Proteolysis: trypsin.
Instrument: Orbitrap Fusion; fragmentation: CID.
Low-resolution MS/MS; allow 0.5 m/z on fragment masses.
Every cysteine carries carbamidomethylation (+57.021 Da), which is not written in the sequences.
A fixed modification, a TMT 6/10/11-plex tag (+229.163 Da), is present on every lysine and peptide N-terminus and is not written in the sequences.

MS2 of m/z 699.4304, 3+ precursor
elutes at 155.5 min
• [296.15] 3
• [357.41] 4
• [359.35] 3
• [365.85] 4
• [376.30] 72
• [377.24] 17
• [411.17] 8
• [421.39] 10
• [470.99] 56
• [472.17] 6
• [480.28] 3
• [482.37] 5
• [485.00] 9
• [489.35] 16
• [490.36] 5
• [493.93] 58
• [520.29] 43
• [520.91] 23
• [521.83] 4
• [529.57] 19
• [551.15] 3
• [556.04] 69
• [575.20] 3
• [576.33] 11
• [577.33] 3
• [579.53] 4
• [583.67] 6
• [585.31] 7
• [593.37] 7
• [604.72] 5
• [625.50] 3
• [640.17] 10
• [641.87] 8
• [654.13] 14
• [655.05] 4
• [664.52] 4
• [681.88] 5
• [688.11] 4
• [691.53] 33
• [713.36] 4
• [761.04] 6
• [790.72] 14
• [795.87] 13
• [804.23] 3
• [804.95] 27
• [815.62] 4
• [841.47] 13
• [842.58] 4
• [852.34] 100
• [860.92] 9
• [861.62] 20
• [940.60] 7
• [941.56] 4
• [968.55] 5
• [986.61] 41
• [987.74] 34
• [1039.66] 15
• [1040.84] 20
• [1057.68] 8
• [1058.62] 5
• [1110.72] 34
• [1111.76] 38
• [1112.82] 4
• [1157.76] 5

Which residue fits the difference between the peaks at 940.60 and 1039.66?
The observed gap, 99.06, agrees with the residue mass of valine (V), 99.07.

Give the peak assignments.
y(1) (376.30), y(2) (489.35), y(3) (576.33), y(4) (691.53), y(7) (986.61), y(7)²⁺ (493.93), y(8) (1057.68), y(8)²⁺ (529.57), b(3) (585.31), b(4) (713.36), b(5) (841.47), b(5)²⁺ (421.39), b(6) (940.60), b(6)²⁺ (470.99), b(7) (1039.66), b(7)²⁺ (520.29), b(8) (1110.72), b(8)²⁺ (556.04), b(10)²⁺ (654.13), b(12)²⁺ (761.04), b(13)²⁺ (804.95), y(7)-H2O²⁺ (485.00), b(14)-H2O²⁺ (852.34), y(1) M+1 (377.24), y(2) M+1 (490.36), y(3) M+1 (577.33), b(5) M+1 (842.58), b(6) M+1 (941.56), y(8) M+1 (1058.62)

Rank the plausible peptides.
EILQQVVAPVVDSLK
P(correct): 0.99
Other possibilities: nothing close

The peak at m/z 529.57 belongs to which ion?
That peak, m/z 529.57, is y(8)²⁺: the last 8 residues (APVVDSLK), charge 2+.

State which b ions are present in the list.
b3, b4, b5, b6, b7, b8, b10, b12 and b13.